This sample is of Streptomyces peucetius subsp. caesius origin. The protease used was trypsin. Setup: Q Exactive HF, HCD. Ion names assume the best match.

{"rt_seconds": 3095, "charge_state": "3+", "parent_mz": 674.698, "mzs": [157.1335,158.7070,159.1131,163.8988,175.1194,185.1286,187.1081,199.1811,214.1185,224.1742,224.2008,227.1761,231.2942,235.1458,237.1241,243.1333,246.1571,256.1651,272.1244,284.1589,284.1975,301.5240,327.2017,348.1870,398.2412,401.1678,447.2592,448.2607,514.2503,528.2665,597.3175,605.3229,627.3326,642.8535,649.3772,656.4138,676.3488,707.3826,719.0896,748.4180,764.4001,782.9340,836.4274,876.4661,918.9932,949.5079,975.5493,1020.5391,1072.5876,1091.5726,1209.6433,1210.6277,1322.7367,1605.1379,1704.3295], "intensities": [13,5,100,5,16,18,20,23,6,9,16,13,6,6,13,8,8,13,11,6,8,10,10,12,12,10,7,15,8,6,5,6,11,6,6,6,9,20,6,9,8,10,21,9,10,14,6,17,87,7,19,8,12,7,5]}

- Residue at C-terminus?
  R (arginine).

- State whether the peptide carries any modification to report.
  No modifications to list.

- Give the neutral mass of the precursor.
  2021.072 Da, where the mass equals 3 times (m/z − 1.00728).

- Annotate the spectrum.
  159.1131 [a2], 175.1194 [y1], 187.1081 [b2], 199.1811 [internal IL-CO], 227.1761 [internal IL], 243.1333 [internal EI], 246.1571 [y2], 272.1244 [internal VDG], 401.1678 [internal DGVE], 605.3229 [y11²⁺], 748.4180 [y7], 782.9340 [y14²⁺], 876.4661 [y8], 975.5493 [y9], 1072.5876 [y10], 1209.6433 [y11], 1322.7367 [y12]

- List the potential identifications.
  SVDGVEILHPVQANAVFAR 99%
Another precursor seems to contribute: ALAAALEGASFAVR (2+, m/z 673.88): 185.1286 [b2], 256.1651 [b3], 327.2017 [b4], 398.2412 [b5], 707.3826 [y7], 836.4274 [y8], 949.5079 [y9]